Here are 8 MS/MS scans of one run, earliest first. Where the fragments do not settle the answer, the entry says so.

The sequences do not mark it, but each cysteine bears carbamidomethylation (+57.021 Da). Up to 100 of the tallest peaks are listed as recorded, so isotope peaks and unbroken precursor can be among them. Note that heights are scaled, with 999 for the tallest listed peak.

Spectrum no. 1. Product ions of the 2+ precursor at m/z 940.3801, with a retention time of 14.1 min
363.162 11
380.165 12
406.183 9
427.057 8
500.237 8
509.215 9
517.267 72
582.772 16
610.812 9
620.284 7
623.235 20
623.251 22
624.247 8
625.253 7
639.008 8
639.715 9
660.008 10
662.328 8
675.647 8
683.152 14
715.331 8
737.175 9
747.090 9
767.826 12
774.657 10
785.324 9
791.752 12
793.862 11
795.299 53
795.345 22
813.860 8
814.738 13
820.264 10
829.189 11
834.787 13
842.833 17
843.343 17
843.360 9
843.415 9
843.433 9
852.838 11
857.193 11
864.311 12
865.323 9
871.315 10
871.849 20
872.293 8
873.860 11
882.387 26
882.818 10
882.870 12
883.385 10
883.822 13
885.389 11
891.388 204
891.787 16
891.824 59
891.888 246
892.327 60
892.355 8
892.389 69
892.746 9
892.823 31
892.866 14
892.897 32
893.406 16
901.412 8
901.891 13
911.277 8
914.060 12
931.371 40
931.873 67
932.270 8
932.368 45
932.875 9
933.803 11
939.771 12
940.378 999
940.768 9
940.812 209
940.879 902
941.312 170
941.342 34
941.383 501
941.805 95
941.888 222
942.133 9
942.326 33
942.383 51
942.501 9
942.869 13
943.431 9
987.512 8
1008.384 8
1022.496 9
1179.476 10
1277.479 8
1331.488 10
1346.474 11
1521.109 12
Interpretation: HNQQDGDSGS(+79.97)LGSPSASR, 75%; alternatively HNQQDGDS(+79.97)GSLGSPSASR, 20%
Localization is not certain.
Protein's organism: Homo sapiens
Peak identities under the best match: b3 380.165, y5-NH3 500.237, y5 517.267, b5 623.251, b7 795.299, y9-H3PO4 843.433, b8-H2O 864.311, y17++ 871.849, p-H3PO4++ 891.388, p-H3PO4++ isotope 891.888, p-H3PO4++ 2nd isotope 892.389, p-H2O++ 931.371, p-NH3++ 931.873, p-NH3++ isotope 932.368, p-NH3++ 2nd isotope 932.875, p++ 940.378, p++ isotope 940.879, p++ 2nd isotope 941.383, p++ 3rd isotope 941.888, b10-H3PO4 1008.384, b13-NH3 1346.474

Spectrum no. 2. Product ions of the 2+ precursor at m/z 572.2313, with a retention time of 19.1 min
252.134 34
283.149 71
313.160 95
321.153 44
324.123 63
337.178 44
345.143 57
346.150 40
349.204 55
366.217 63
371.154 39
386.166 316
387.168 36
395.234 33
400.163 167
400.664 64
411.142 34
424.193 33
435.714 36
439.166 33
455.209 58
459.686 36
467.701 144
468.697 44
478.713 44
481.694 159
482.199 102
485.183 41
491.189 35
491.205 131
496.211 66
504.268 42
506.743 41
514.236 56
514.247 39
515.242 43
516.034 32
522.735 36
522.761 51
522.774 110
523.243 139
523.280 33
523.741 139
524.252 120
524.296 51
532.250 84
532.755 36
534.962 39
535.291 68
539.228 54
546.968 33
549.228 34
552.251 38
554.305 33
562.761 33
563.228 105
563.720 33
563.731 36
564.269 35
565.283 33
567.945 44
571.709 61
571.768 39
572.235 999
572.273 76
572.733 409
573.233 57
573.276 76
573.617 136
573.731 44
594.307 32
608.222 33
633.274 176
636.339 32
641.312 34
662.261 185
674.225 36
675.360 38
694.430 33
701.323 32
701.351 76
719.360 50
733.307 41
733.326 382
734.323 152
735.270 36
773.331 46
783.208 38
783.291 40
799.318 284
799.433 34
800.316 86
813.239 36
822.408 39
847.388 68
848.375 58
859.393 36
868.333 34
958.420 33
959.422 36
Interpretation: RSS(+79.97)PPGHYY, 80%; alternatively RS(+79.97)SPPGHYY, 15%
Localization is not certain.
Protein's organism: Homo sapiens
Peak identities under the best match: int. PPG 252.134, b3-H3PO4 313.160, y2 345.143, b7++ 400.163, b7++ isotope 400.664, b8++ 481.694, b8++ isotope 482.199, p-H3PO4++ 523.243, p-H3PO4++ isotope 523.741, y4 539.228, int. PPGHY 552.251, p-H2O++ 563.228, p-NH3++ 563.720, p-H2O++ isotope 563.731, p++ 572.235, p++ isotope 572.733, p++ 2nd isotope 573.233, p++ 3rd isotope 573.731, b6 662.261, b7-H3PO4 701.351, y6 733.326, y6 isotope 734.323, b7 799.318, b7 isotope 800.316

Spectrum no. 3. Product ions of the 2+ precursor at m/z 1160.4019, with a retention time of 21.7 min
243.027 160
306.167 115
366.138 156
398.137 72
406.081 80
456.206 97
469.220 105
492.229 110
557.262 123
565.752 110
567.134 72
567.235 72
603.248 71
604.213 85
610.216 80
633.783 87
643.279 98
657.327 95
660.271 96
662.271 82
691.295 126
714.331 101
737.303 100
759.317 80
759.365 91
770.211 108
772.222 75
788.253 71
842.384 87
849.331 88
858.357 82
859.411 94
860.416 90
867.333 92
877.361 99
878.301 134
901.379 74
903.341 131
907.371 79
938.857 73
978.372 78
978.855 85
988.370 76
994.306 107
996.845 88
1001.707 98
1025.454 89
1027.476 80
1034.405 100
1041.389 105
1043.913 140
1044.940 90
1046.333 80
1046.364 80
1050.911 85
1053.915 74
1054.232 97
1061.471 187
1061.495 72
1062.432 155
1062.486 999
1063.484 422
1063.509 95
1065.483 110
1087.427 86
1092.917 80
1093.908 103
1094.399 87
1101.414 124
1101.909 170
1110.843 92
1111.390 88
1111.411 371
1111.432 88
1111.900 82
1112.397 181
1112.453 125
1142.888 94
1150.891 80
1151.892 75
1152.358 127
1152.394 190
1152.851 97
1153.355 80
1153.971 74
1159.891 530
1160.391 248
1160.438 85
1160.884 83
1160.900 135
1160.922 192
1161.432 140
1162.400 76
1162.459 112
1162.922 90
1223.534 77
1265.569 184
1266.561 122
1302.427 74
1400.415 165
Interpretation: EVGSTETSQDGDAS(+79.97)SS(+79.97)EGEMR selected as M+1, 35%; alternatively EVGSTETSQDGDASS(+79.97)S(+79.97)EGEMR selected as M+1, 20%; alternatively EVGSTETSQDGDAS(+79.97)S(+79.97)SEGEMR selected as M+1, 20%
Localization is not certain.
Peak identities under the best match: b5-H2O 456.206, y4 492.229, y5-H2O 603.248, y6 788.253, b9-H2O 901.379, y19-H3PO4++ 996.845, p-H2O++ 1150.891, y12-H3PO4 1302.427, y12 1400.415

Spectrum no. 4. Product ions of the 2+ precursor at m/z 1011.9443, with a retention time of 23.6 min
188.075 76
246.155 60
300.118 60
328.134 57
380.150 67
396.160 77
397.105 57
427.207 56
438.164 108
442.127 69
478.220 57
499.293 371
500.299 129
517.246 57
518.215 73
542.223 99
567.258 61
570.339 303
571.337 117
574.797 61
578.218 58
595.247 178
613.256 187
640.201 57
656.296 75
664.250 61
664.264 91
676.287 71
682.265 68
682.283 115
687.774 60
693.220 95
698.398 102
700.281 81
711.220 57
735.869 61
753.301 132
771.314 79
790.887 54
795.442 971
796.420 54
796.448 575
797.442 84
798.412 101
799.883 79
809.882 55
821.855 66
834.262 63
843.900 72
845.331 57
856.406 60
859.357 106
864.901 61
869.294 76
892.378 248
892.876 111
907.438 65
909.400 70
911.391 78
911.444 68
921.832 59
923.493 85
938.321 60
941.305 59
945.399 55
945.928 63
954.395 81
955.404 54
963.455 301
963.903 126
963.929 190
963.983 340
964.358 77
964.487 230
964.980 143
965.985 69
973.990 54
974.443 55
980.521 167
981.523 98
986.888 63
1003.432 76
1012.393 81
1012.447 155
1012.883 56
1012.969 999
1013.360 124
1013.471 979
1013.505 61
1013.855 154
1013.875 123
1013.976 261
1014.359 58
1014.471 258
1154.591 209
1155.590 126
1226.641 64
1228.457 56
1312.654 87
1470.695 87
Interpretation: SQEQS(+79.97)ASASSGQPQAPLNR, 55%; alternatively S(+79.97)QEQSASASSGQPQAPLNR, 40%
Localization is not certain.
Protein's organism: Homo sapiens
Peak identities under the best match: y4 499.293, y4 isotope 500.299, b5-H3PO4 542.223, y5 570.339, b6-H3PO4 613.256, b5 640.201, b6-H2O 693.220, y6 698.398, b7-H3PO4 700.281, b6 711.220, b8-H3PO4 771.314, y16-H3PO4++ 790.887, y7 795.442, y7 isotope 796.448, b8 869.294, y8 923.493, b9-H2O 938.321, b10-H3PO4 945.399, y9 980.521, y9 isotope 981.523, p-NH3++ 1003.432, y11 1154.591, y11 isotope 1155.590, b12 1228.457, y13 1312.654

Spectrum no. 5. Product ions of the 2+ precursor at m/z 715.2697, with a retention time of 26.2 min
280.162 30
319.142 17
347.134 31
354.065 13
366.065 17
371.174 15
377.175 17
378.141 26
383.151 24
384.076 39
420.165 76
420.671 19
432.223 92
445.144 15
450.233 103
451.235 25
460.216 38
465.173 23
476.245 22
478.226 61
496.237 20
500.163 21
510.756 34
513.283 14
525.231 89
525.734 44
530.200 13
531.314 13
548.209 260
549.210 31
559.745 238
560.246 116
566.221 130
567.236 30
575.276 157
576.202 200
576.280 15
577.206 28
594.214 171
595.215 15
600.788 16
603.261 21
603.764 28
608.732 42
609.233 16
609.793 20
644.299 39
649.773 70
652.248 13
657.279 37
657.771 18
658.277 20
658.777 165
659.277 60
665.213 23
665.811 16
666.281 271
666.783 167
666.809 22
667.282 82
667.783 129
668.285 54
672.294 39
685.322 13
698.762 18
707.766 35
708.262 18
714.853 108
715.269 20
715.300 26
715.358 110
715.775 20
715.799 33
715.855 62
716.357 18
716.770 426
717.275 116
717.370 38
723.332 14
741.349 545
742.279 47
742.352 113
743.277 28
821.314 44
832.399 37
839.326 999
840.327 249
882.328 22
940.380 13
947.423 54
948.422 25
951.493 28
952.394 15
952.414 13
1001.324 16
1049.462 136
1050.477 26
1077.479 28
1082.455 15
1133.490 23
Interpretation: S(+79.97)EGEDDDAEAALK, 90%
Monoisotopic mass: 1428.5294 Da
Bond coverage: 6 of 12
Protein's organism: Homo sapiens
Termini: one end was not made by the enzyme
Residues the ladder does not order: S1-E2, D7-A8, E9-K13
Peak identities: b3 354.065, b5-H3PO4 500.163, y5 531.314, p-H3PO4++ 666.281, p-H3PO4++ isotope 666.783, p-H3PO4++ 2nd isotope 667.282, p-H3PO4++ 3rd isotope 667.783, p++ 715.269, p++ isotope 715.775, y7 717.370, y8 832.399, y9 947.423, y9 isotope 948.422, b10-H3PO4 1001.324, y11 1133.490

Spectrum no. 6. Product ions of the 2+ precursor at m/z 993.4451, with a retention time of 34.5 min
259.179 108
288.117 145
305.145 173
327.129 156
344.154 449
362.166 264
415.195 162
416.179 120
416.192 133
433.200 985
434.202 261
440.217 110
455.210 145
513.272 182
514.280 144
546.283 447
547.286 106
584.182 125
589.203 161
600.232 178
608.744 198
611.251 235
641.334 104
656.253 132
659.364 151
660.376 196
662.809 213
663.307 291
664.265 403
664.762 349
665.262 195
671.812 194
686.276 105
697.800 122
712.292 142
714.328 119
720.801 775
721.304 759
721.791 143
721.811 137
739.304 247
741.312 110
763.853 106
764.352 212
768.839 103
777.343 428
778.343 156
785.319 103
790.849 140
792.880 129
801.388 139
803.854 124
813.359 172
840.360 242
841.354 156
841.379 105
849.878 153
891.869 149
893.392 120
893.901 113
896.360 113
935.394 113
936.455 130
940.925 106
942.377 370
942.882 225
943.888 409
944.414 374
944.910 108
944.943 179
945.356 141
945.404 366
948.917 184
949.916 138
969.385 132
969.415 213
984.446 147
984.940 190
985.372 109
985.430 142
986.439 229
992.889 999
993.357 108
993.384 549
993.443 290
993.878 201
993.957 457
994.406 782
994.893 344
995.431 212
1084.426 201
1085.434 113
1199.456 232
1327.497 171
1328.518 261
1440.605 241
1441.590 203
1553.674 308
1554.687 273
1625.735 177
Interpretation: SRTS(+79.97)VQTEDDQLIAGQSA, 65%; alternatively SRT(+79.97)SVQTEDDQLIAGQSA, 25%; alternatively S(+79.97)RTSVQTEDDQLIAGQSA, 10%
Localization is not certain.
Peak identities under the best match: y3-NH3 288.117, y3 305.145, y4-H2O 344.154, y4 362.166, y5-H2O 415.195, y5-NH3 416.179, y5 433.200, y5 isotope 434.202, b5-H3PO4 513.272, y6 546.283, y6 isotope 547.286, b10++ 600.232, b5 611.251, b6-H3PO4 641.334, y7 659.364, b11++ 664.265, b11++ isotope 664.762, b11++ 2nd isotope 665.262, b12-H3PO4++ 671.812, b12-NH3++ 712.292, b12++ 720.801, b12++ isotope 721.304, b12++ 2nd isotope 721.811, b6 739.304, b13-NH3++ 768.839, b13++ 777.343, b14-H2O++ 803.854, b7 840.360, b15++ 841.379, y17-H2O++ 940.925, b17++ 948.917, b8 969.415, p-H2O++ 984.446, p-H2O++ isotope 984.940, b9-H3PO4 986.439, p++ 993.443, b9 1084.426, b9 isotope 1085.434, b10 1199.456, b11 1327.497, b12 1440.605, b13 1553.674, b13 isotope 1554.687

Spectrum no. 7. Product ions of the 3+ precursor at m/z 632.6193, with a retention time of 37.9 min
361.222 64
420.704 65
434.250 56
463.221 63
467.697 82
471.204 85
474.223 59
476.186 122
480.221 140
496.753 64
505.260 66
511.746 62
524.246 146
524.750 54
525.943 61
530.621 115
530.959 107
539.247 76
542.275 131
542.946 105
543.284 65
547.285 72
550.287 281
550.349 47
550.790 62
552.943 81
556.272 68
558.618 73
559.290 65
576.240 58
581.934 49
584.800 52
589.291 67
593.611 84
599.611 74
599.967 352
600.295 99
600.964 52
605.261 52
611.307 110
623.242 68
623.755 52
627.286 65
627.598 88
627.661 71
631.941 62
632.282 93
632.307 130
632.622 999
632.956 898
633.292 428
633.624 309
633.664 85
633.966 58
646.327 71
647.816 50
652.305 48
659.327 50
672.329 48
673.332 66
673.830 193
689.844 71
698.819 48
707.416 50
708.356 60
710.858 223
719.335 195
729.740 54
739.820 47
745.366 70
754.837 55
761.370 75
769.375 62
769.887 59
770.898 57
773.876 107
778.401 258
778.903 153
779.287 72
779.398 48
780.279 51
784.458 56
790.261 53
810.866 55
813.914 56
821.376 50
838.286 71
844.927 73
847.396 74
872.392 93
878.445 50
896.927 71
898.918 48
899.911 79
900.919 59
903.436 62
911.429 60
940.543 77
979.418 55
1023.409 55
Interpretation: PGPGS(+79.97)PSHPGALDLDGVSR, 99%
Monoisotopic mass: 1894.8575 Da
Bond coverage: 7 of 18
Protein's organism: Homo sapiens
Residues the ladder does not order: G2-S5, P6-H8, P9-G10, A11-L12, D13-D15, V17-R19
Peak identities: y3 361.222, b10++ 476.186, y11++ 550.287, y11++ isotope 550.790, p-H3PO4+++ 599.967, p+++ 632.622, p+++ isotope 632.956, p+++ 2nd isotope 633.292, p+++ 3rd isotope 633.624, y14++ 710.858, b16-H3PO4++ 719.335, b15++ 739.820, y15-H3PO4++ 745.366, y7 761.370, y16-H3PO4++ 773.876, b8-H2O 779.287, y18++ 899.911

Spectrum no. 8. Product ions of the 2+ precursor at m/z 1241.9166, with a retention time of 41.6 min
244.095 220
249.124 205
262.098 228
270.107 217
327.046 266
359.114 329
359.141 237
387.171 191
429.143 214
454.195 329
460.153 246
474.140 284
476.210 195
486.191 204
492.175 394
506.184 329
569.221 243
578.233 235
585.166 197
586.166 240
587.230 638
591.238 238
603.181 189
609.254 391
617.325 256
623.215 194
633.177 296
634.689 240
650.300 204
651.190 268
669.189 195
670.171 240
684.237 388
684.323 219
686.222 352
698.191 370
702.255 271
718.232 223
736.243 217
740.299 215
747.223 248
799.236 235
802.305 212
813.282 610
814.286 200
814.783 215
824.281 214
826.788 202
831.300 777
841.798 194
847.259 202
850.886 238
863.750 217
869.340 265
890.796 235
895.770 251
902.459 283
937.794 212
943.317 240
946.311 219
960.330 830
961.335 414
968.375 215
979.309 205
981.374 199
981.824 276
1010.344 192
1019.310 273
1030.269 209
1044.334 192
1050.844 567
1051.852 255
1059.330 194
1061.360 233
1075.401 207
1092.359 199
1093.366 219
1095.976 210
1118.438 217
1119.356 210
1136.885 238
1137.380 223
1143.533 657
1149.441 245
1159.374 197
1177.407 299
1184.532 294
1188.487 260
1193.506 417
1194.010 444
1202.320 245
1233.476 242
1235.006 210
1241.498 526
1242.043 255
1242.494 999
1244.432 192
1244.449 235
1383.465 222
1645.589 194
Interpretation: EVDQDDEENS(+79.97)EEDEMDSGTMV, 90%
Monoisotopic mass: 2481.8197 Da
Bond coverage: 8 of 20
Protein's organism: Homo sapiens
Termini: one end was not made by the enzyme
Residues the ladder does not order: E1-D5, N9-D13, D16-T19, M20-V21
Peak identities: y2 249.124, b4-H2O 454.195, y5-H2O 476.210, b5-H2O 569.221, b5 587.230, y6-H2O 591.238, y6 609.254, b6-H2O 684.237, b6 702.255, y7 740.299, b7-H2O 813.282, b7-H2O isotope 814.286, b7 831.300, y8 869.340, b8-NH3 943.317, b8 960.330, b8 isotope 961.335, b14-H3PO4 1645.589

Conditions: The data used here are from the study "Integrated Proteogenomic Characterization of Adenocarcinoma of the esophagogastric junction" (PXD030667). Source species: Homo sapiens. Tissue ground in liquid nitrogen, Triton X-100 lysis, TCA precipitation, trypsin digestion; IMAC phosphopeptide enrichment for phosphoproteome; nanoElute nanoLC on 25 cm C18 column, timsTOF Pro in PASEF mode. Peptides were produced with trypsin as the protease.